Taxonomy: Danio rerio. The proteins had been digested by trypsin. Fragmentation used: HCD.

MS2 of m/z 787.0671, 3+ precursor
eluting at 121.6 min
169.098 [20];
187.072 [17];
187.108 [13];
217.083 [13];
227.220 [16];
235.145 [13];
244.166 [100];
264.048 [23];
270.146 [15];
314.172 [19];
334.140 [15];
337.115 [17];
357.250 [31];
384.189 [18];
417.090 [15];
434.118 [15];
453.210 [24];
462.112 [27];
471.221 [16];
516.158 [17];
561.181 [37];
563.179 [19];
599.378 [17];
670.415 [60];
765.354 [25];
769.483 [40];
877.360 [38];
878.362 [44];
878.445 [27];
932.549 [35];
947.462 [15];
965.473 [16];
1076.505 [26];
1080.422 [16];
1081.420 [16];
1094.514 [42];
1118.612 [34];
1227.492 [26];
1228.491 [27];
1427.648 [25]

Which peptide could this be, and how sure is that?
#1 DPVTHSQLSEFGEYVAEILPK: 0.99

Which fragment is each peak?
ion	m/z
int GE	187.072
int SE	217.083
y2	244.166
int AEI	314.172
int EFG	334.140
y3	357.250
y5	599.378
y6	670.415
b7	765.354
y7	769.483
b8	878.445
y8	932.549
b9-18	947.462
b9	965.473
b10-18	1076.505
b10	1094.514
y10	1118.612
b13	1427.648

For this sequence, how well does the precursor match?
The m/z calculates to 787.0654, so the error is +2.2 ppm.

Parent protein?
NADH dehydrogenase [ubiquinone] iron-sulfur protein 3, mitochondrial (ndufs3, Q566S4), residues 44 to 64.

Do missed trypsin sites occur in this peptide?
Zero missed sites.

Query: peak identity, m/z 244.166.
The m/z 244.166 peak is y2, meaning the last 2 residues (PK), charge 1+.